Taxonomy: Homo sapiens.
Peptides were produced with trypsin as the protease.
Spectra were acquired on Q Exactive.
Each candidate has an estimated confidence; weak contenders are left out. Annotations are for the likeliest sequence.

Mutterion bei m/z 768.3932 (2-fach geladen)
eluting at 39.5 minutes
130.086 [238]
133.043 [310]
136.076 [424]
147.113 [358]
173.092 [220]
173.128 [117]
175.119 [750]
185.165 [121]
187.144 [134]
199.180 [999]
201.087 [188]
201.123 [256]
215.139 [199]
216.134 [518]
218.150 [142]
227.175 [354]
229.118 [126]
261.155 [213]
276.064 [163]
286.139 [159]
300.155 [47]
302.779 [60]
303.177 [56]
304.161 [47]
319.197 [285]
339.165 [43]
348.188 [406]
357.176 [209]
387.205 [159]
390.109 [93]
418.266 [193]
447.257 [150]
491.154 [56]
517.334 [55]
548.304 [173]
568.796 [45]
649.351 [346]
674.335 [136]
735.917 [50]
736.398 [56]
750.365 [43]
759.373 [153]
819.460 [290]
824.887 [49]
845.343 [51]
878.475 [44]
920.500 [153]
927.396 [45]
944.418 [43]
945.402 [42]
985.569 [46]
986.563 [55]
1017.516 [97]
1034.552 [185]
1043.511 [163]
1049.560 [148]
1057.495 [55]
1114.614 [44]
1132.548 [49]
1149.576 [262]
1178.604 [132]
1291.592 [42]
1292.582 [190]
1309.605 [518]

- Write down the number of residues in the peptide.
  The peptide is 14 residues long.

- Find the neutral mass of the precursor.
  First m/z − 1.00728, then × 2: 1534.772 Da.

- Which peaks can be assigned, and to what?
  199.180 a2+, 216.134 int(SK), 1309.605 y12+, 348.188 y3+, 227.175 b2+, 649.351 y6+, 133.043 imm C(cam), 819.460 y8+, 1149.576 y11+, 201.123 int(TV), 261.155 y2+, 215.139 int(IT), 1292.582 y12-NH3+, 1034.552 y10+, 548.304 y5+, 276.064 int(C(cam)D), 387.205 b3+, 920.500 y9+, 447.257 y4+, 187.144 int(IT-CO), 173.128 int(TV-CO), 1017.516 y10-NH3+, 390.109 int(C(cam)DN), 491.154 int(C(cam)DNT), 1132.548 y11-NH3+, 1291.592 y12-H2O+

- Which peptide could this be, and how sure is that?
  IIC(cam)DNTGITTVSKN
Posterior probability: 0.99

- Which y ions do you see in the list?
  y2, y3, y4, y5, y6, y8, y9, y10, y11 and y12.

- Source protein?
  Myeloperoxidase (MPO, P05164), residues 702 to 715.